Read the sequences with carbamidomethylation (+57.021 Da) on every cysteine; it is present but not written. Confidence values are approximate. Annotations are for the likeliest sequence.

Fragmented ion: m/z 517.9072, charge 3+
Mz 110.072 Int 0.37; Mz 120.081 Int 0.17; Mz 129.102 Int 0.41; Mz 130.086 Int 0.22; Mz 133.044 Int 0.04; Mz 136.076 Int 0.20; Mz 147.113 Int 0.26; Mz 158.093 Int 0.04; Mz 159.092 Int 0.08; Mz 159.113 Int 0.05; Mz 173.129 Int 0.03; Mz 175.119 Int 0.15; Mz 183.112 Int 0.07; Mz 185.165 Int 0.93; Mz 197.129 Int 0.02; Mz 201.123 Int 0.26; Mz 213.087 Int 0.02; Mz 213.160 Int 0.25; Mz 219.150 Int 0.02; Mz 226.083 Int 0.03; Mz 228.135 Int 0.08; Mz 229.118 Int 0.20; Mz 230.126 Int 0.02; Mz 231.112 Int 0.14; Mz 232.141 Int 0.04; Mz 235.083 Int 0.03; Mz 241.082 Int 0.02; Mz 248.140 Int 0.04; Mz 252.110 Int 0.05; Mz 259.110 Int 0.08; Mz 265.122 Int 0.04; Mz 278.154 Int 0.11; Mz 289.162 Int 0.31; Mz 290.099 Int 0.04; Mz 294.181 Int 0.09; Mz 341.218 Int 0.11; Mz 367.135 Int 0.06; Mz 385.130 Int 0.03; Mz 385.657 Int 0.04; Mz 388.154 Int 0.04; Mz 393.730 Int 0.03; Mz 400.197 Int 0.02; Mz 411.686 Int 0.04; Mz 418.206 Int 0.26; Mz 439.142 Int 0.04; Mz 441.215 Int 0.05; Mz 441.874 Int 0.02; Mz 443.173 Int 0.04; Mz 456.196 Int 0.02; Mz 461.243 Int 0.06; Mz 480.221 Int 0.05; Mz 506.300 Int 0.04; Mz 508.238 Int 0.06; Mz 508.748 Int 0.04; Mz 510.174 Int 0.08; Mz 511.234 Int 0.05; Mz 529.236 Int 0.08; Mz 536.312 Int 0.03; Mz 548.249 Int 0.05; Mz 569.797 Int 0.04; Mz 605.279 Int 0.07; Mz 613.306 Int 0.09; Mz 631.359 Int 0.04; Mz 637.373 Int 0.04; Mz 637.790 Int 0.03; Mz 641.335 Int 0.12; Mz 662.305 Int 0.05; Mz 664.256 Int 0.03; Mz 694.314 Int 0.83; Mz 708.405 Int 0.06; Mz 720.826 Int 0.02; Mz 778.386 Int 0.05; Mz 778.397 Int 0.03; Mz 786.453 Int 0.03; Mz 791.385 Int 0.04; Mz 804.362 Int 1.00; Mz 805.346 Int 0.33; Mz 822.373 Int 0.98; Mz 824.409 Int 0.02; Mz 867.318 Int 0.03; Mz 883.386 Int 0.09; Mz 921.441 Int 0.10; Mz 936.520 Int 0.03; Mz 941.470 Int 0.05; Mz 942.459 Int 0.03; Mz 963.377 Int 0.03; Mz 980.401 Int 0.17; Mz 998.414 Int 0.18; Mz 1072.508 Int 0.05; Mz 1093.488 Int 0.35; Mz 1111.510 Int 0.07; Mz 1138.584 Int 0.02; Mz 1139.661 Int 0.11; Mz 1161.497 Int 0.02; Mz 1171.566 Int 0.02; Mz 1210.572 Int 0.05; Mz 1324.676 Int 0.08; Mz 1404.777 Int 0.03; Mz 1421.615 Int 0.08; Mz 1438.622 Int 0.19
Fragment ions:
| m/z | ion |
|---|---|
| 129.102 | y1-18 |
| 110.072 | imm H |
| 1093.488 | b9-18 |
| 147.113 | y1 |
| 201.123 | a2 |
| 130.086 | y1-17 |
| 229.118 | b2 |
| 136.076 | imm Y |
| 1438.622 | y11 |
| 998.414 | b8 |
| 980.401 | b8-18 |
| 641.335 | y5 |
| 278.154 | y2 |
| 1421.615 | y11-17 |
| 605.279 | y9^2 |
| 1111.510 | b9 |
| 367.135 | int DNH |
| 441.215 | y3 |
| 662.305 | y10^2 |
| 941.470 | y7 |
| 480.221 | b4 |
| 1072.508 | y8 |
| 778.397 | y6 |
| 637.790 | b10^2 |
| 456.196 | b7^2 |
| 441.874 | y10^3 |
Possible identities:
1. IDNHMYHSLYMK | 99%
Modifications: none
Molecular formula: C69H102N18O19S2
Bond coverage: 11 of 11
Protein match: Ribosomal protein L19 (NEMVEDRAFT_v1g248539, A7T1P0)
Protein's organism: Nematostella vectensis
Residues the ladder does not order: none

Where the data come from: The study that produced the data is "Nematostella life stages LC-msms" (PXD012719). The sample was obtained from Nematostella vectensis. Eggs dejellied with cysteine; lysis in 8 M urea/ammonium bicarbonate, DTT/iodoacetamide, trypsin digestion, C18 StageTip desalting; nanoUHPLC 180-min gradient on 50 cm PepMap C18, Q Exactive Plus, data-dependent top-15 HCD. Enzymatic digestion was performed using trypsin. Peaks come from MaxQuant's processed lists, in which most multiply charged fragments are given as 1+.